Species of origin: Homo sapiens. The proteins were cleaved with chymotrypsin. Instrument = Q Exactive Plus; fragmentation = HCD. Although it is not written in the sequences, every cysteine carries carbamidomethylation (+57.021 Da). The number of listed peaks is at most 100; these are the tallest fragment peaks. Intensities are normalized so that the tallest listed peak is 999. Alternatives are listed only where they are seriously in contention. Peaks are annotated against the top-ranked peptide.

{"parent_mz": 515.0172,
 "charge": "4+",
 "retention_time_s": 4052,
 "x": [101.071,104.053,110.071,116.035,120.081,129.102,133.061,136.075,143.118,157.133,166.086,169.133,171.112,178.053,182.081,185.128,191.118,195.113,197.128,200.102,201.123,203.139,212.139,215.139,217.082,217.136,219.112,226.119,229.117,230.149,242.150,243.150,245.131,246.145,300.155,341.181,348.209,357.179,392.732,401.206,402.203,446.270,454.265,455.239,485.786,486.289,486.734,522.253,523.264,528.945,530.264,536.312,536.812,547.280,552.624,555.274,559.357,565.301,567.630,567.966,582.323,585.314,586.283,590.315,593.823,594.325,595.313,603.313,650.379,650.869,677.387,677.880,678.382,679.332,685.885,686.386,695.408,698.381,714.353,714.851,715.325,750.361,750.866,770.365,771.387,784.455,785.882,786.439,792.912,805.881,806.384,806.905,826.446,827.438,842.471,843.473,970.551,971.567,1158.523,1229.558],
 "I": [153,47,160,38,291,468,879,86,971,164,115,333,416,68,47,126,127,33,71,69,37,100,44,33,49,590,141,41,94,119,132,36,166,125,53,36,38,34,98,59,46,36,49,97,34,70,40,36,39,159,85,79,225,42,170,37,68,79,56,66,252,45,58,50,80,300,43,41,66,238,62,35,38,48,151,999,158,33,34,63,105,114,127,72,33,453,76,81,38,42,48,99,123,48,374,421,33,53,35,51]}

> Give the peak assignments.
133.061 y1; 246.145 y2; 219.112 b2; 455.239 b4; 586.283 b5; 715.325 b6; 486.734 b8²⁺; 522.253 b9²⁺; 1158.523 b10; 1229.558 b11; 679.332 b12²⁺; 714.851 b13²⁺; 750.361 b14²⁺; 806.905 b15²⁺; 116.035 y1-NH3; 229.117 y2-NH3; 357.179 y3-NH3; 792.912 y15-H2O²⁺; 191.118 a2; 101.071 imm(Q); 104.053 imm(M); 110.071 imm(H); 120.081 imm(F); 750.866 b14²⁺ M+1

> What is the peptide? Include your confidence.
AFVHMEKEADAKAAIAQLN
Certainty: confident

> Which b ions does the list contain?
b2, b4, b5, b6, b8, b9, b10, b11, b12, b13, b14 and b15.

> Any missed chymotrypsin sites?
Missed sites: 2, after F2 and L18.